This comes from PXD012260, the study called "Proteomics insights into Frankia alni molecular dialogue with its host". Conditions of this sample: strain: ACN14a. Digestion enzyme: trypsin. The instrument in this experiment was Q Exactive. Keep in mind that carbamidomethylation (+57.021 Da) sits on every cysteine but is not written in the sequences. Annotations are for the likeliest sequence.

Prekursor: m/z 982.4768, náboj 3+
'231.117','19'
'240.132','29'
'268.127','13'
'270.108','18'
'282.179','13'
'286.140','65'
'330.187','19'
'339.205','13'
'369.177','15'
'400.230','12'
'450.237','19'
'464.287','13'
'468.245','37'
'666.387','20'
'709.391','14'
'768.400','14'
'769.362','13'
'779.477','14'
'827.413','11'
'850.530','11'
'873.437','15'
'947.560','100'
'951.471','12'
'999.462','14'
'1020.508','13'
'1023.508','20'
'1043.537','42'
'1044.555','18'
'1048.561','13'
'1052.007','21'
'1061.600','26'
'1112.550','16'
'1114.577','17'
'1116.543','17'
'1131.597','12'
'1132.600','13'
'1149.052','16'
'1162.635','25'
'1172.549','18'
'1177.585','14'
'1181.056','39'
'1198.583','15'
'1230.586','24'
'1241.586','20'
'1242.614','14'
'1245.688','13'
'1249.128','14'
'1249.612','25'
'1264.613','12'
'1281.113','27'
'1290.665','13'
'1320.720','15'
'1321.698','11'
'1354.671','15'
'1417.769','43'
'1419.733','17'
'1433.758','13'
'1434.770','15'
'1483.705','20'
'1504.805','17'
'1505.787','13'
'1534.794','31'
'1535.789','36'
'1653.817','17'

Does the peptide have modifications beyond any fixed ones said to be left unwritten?
Reportable modification: yes; oxidation on M22.

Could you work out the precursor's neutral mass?
2944.409 Da, calculated as (m/z − 1.00728) × 3.

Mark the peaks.
769.362 -> y6, 999.462 -> y8 +TE, 1112.550 -> y9 +L, 1241.586 -> y10 +E, 1354.671 -> y11 +L, 1483.705 -> y12 +E, 1653.817 -> y14 +GL, 827.413 -> y14(2+), 951.471 -> y16(2+) +TF, 1052.007 -> y18(2+) +SN, 1116.543 -> y19(2+) +E, 1181.056 -> y20(2+) +E, 1230.586 -> y21(2+) +V, 1281.113 -> y22(2+) +T, 286.140 -> b3 +EGV, 1177.585 -> y10-64, 1290.665 -> y11-64, 1149.052 -> y20-64(2+), 1172.549 -> y20-17(2+), 1198.583 -> y21-64(2+), 268.127 -> b3-18, 468.245 -> b5-18

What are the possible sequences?
EGVVTVEESNTFGLELELTEGM(+15.99)RFDK
Certainty: confident, 99%

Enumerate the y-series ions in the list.
y6, y8, y9, y10, y11, y12, y14, y16, y18, y19, y20, y21 and y22.